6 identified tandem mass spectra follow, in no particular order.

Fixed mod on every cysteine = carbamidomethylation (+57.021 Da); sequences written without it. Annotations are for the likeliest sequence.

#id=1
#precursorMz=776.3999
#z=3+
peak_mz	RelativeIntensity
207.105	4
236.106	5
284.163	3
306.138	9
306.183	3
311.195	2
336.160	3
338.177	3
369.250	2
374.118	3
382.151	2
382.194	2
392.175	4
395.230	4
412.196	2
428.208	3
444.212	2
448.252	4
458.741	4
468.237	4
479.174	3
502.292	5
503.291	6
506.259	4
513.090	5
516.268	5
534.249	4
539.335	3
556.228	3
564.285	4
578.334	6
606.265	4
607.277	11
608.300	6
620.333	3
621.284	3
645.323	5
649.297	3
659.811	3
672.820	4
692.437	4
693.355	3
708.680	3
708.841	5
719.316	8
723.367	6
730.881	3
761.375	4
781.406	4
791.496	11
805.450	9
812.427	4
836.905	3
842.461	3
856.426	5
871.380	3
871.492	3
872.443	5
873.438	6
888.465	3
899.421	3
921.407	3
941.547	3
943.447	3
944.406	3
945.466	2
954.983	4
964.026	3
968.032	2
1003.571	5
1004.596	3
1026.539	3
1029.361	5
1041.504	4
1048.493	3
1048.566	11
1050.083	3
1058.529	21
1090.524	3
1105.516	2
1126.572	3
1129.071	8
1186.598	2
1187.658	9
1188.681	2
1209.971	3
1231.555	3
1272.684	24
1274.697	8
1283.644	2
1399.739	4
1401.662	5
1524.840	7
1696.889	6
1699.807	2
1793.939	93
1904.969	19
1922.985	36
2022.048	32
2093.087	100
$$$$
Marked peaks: 2093.087 y20+, 1793.939 y17+, 1922.985 y18+, 2022.048 y19+, 1904.969 y18-H2O+, 791.496 y7+, 1187.658 y11+, 1274.697 y12+, 1524.840 y14+, 1696.889 y16+, 1003.571 y9+, 502.292 y9++, 395.230 y3+, 534.249 b5+, 506.259 a5+, 692.437 y6+, 888.465 y17-H2O++
Candidates, best first:
- AYAVEPGDHLSPSPDVLALFTK, probability 99%
Chemical formula: C107H163N25O33 | Calculated mass: 2326.1845 Da | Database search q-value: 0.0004

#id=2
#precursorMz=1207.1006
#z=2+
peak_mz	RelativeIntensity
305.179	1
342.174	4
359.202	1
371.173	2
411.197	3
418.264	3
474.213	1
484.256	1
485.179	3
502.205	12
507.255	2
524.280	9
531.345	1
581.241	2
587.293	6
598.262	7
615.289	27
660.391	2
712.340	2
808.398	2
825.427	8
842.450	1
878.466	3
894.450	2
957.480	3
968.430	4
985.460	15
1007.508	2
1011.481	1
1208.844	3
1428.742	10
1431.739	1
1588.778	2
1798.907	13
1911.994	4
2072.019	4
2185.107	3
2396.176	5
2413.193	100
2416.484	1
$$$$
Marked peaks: 2413.193 precursor+, 615.289 b5+, 985.460 b8+, 1798.907 y16+, 502.205 b4+, 1428.742 y13+, 825.427 b7+, 598.262 b5-NH3+, 587.293 a5+, 342.174 b3+, 2072.019 y18+, 968.430 b8-NH3+, 1911.994 y17+, 2185.107 y19+, 878.466 y8+, 418.264 y4+, 485.179 b4-NH3+, 712.340 b6+, 808.398 b7-NH3+, 660.391 y6+, 371.173 int CLP, 1588.778 y14+, 1007.508 y9+, 484.256 int LCLP, 474.213 a4+, 305.179 y3+, 531.345 y5+
Candidates, best first:
- NNLCLPICPPNIESMEILGTK, probability 99%
Chemical formula: C103H173N27O33S3 | Calculated mass: 2412.1851 Da | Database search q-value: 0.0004

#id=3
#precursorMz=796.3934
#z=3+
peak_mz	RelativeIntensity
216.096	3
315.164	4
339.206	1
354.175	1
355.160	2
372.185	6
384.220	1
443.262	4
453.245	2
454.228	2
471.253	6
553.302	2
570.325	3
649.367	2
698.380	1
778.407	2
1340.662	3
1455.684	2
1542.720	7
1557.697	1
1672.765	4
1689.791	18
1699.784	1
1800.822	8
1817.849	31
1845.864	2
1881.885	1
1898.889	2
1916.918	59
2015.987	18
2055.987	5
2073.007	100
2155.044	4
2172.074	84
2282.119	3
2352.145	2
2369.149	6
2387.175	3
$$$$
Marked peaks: 2073.007 y17+, 2172.074 y18+, 1916.918 y15+, 1817.849 y14+, 2015.987 y16+, 1689.791 y13+, 1800.822 y14-NH3+, 1542.720 y12+, 471.253 b5+, 372.185 b4+, 2055.987 y17-NH3+, 2155.044 y18-NH3+, 443.262 a5+, 315.164 b3+, 1672.765 y13-NH3+, 216.096 b2+, 570.325 b6+, 2282.119 y19-H2O+, 1340.662 y10+, 2387.175 precursor+, 454.228 y7++, 355.160 b4-NH3+, 1455.684 y11+, 649.367 y5+, 553.302 b6-NH3+, 778.407 y6+, 1898.889 y15-H2O+, 453.245 b5-H2O+, 698.380 b7+, 354.175 b4-H2O+
Candidates, best first:
- SQVGVVQFSDYNREEFQLNK, probability 99%
Chemical formula: C105H159N29O35 | Calculated mass: 2386.1553 Da | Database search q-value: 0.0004

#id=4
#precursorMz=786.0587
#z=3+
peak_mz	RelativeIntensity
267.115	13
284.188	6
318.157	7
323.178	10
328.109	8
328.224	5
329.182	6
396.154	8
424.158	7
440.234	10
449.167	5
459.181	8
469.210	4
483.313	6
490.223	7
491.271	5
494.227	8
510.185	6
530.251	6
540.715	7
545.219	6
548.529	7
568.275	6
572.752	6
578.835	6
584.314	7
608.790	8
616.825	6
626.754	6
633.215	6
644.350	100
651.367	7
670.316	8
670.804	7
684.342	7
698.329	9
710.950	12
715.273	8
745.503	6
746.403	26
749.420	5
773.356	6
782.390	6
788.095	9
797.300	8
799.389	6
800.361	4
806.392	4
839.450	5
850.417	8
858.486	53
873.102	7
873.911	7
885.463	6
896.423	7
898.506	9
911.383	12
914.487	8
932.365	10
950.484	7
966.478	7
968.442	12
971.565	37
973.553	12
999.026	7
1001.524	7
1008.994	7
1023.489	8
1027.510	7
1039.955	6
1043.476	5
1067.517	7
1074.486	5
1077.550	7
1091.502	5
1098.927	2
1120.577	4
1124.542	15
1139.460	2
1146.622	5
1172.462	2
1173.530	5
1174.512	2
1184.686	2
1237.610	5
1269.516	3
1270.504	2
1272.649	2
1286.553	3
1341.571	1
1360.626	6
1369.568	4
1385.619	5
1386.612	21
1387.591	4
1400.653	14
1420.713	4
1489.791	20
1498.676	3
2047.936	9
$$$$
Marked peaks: 644.350 y6+, 858.486 y8+, 971.565 y9+, 267.115 a2+, 911.383 b7-H2O+, 396.154 a3+, 459.181 int TNEN, 715.273 b5+, 424.158 b3+, 329.182 int LTN, 1385.619 b11+, 328.224 int ILT, 1286.553 b10+, 1269.516 b10-NH3+, 1498.676 b12+, 1184.686 y11+
Candidates, best first:
- YMEYQLTNENVILTPGPAFR, probability 90%
Chemical formula: C107H162N26O32S | Calculated mass: 2355.1569 Da | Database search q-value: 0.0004

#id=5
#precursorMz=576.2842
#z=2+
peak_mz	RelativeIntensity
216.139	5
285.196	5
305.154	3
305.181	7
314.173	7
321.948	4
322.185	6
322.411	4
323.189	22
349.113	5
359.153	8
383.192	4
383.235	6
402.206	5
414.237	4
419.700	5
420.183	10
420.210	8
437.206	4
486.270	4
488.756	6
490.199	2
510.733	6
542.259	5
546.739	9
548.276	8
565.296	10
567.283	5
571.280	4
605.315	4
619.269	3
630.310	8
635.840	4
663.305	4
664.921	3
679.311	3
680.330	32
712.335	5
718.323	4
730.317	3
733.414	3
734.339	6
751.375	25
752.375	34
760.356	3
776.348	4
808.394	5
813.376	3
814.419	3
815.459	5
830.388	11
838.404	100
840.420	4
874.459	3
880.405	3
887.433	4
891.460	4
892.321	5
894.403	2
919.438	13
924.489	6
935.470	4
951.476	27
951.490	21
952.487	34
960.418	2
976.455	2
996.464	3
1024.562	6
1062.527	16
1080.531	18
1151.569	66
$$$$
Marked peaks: 838.404 y7+, 1151.569 precursor+, 680.330 y5+, 751.375 y6+, 951.490 y8+, 1080.531 y9+, 1062.527 y9-H2O+, 830.388 b8+, 420.183 y3-NH3+, 548.276 y4-NH3+, 359.153 int DKD, 314.173 b3+, 322.185 y2+, 734.339 y6-NH3+, 419.700 y7++, 567.283 precursor-H2O++, 383.192 b4-H2O+, 437.206 y3+, 663.305 y5-NH3+, 813.376 b8-NH3+, 960.418 b9-NH3+
Candidates, best first:
- AELSADKDFR, probability 99%
Chemical formula: C49H78N14O18 | Calculated mass: 1150.5619 Da | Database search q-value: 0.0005

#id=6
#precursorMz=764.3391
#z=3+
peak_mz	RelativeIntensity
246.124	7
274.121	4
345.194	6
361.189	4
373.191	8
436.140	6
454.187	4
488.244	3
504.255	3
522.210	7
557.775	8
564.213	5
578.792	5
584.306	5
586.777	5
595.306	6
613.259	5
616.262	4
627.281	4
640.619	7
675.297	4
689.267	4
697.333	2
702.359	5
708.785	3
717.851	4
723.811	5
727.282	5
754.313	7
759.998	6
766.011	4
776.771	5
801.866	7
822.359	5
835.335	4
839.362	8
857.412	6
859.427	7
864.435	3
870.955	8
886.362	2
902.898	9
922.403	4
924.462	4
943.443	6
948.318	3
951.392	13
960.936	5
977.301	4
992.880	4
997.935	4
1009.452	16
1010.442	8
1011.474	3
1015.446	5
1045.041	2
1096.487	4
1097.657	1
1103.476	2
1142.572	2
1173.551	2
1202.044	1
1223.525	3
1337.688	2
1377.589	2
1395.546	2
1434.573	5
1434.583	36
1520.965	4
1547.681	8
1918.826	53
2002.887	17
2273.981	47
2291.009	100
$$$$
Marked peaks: 2291.009 precursor+, 1918.826 y15+, 1434.583 y11+, 1009.452 y16++, 951.392 y15-NH3++, 902.898 y14++, 1547.681 y12+, 839.362 y6+, 373.191 b3+, 246.124 a2+, 857.412 b7+, 345.194 a3+, 274.121 b2+, 708.785 y11-H2O++
Candidates, best first:
- CLVNQEIPNHCSSEDFWR, probability 90%
Chemical formula: C97H143N29O32S2 | Calculated mass: 2289.9895 Da | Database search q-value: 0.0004

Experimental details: The sample derives from Mus musculus. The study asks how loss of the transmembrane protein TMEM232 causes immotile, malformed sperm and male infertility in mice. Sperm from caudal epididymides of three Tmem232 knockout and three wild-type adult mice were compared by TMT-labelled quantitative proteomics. The sample was digested using trypsin. Measurements were performed with timsTOF Pro as the instrument. Fragments with a clear isotope pattern were recalculated as singly charged ions.